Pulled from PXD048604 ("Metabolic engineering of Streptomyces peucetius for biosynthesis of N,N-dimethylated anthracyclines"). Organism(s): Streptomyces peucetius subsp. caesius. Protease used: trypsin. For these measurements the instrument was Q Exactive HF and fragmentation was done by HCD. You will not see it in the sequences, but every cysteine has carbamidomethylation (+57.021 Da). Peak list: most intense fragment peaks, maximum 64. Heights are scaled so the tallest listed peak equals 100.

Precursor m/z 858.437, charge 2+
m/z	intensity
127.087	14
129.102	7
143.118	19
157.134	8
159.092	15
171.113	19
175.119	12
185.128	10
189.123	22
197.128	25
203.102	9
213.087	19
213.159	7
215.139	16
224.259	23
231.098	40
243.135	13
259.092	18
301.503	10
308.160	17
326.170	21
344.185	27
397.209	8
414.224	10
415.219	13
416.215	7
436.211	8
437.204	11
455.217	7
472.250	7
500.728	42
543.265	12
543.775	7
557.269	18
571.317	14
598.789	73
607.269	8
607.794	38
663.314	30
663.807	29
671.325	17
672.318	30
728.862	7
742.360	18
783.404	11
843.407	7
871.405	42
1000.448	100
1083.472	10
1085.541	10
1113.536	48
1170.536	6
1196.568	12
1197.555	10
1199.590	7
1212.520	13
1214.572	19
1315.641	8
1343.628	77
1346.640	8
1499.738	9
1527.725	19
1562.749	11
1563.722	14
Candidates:
1) AWRGEAAEELTEIAVA (50%)
2) AWRGEAAEEITEIAVA (50%)
The I/L forms fit the peaks equally well.
Precursor neutral mass: 1714.859 Da
Peak annotations (best match):
int IA-CO	157.134
W immonium	159.092
y2-H2O	171.113
int IA	185.128
y2	189.123
int LT-H2O	197.128
int TE-CO	203.102
int TE-H2O	213.087
int LT	215.139
int TE	231.098
int EL	243.135
int EE	259.092
b3	414.224
int TEIA	415.219
b8++	436.211
b9++	500.728
b10++	557.269
b11-H2O++	598.789
b11++	607.794
b12-H2O++	663.314
b12-NH3++	663.807
b6	671.325
b12++	672.318
b13++	728.862
b7	742.360
a8	843.407
b8	871.405
b9	1000.448
a10	1085.541
b10	1113.536
b11-H2O	1196.568
b11-NH3	1197.555
b11	1214.572
b12	1343.628
a14	1499.738
b14	1527.725